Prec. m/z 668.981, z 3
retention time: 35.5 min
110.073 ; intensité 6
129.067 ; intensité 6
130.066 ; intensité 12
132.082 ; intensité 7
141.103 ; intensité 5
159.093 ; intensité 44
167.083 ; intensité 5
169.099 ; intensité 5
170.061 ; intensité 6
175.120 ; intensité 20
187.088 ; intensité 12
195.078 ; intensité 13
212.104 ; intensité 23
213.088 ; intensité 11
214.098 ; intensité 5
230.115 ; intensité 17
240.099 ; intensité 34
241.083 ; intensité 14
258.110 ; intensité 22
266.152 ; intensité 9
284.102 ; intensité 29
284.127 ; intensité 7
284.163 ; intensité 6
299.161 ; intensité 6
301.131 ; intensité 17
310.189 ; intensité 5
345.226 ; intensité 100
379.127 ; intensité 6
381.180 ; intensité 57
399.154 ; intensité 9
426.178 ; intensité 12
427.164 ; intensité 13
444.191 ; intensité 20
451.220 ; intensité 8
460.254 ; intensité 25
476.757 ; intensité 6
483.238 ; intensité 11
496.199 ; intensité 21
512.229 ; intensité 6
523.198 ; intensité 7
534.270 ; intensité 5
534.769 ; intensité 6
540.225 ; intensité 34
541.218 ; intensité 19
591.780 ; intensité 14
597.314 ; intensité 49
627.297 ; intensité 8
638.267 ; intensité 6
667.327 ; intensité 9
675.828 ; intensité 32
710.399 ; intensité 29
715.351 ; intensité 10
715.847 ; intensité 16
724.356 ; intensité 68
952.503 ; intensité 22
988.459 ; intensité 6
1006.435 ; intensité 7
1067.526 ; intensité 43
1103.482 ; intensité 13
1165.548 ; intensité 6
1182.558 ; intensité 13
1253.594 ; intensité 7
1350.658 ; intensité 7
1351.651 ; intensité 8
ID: QEWNPPAN[Deamidated]DNQLHDGLR
Probability correct: 0.99
Elemental formula: C85H125N27O30 | Explained intensity: 78% | Species: Homo sapiens | Observed mass: 2003.921 Da
Fragment ions:
ion	m/z
y1+	175.12
y3+	345.23
y4+	460.25
y5+	597.31
y5++	299.16
y6+	710.40
y8+	952.50
y8++	476.76
y9+	1067.53
y9++	534.27
y10+	1182.56
y10++	591.78
y11+	1253.59
y11++	627.30
y12+	1350.66
y12++	675.83
y13++	724.36
b2+	258.11
b3+	444.19
y13-H2O++	715.35
y13-NH3++	715.85
b2-H2O+	240.10
b2-NH3+	241.08
b3-H2O+	426.18
b3-NH3+	427.16
b4-H2O+	540.23
b5-NH3+	638.27
a2+	230.12
int PA-CO	141.10
int PA	169.10
int NP	212.10
int PPA	266.15
int PAN[Deamidated]	284.13
int WN	301.13
int PPAN[Deamidated]	381.18
int PAN[Deamidated]D	399.15
H immonium	110.07
W immonium	159.09
y9++ iso1	534.77
y12+ iso1	1351.65

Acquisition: The sample under study is from Homo sapiens. Digestion of the proteins employed trypsin. MS2 fragmentation method: HCD.